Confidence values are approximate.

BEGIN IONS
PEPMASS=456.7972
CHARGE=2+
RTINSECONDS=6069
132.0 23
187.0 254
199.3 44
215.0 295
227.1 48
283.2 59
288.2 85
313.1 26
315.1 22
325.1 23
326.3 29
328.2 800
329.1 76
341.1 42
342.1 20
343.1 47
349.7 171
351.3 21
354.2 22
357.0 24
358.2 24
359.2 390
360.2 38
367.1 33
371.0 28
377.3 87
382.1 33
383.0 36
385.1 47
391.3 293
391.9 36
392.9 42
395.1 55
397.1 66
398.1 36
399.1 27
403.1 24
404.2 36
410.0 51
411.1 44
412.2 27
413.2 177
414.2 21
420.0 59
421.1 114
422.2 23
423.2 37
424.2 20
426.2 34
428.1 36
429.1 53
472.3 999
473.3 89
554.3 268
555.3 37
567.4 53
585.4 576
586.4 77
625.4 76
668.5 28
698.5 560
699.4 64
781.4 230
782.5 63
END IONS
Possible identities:
  DVLILARL, probability 99%
Mods: none; Molecular formula: C42H77N11O11; Error: -0.6 ppm; Explained intensity: 77%; Backbone bonds with an ion: 6 of 7; Taxon: Schizosaccharomyces pombe; Precursor neutral mass: 911.580 Da; Order taken from the database: D1-V2
Fragment ions: 132.0 (y1), 187.0 (a2), 215.0 (b2), 288.2 (y2), 328.2 (b3), 349.7 (y6²⁺), 359.2 (y3), 360.2 (y3 M+1), 391.3 (b7²⁺), 413.2 (a4), 423.2 (b4-H2O), 472.3 (y4), 473.3 (y4 M+1), 554.3 (b5), 555.3 (b5 M+1), 585.4 (y5), 586.4 (y5 M+1), 625.4 (b6), 698.5 (y6), 699.4 (y6 M+1), 781.4 (b7), 782.5 (b7 M+1)

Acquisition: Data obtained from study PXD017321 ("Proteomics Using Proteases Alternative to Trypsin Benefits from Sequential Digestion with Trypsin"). Derived from Schizosaccharomyces pombe OY26. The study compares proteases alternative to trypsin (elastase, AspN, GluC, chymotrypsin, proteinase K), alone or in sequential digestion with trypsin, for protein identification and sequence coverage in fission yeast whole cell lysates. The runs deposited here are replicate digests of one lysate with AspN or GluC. Sample conditions: strain: oy26; material: whole cell lysate; extract: in-gel digest with AspN. Digestion of the proteins employed Asp-N. How were the spectra acquired? On LTQ Orbitrap Elite, using CID. Fragment tolerance: 0.5 m/z.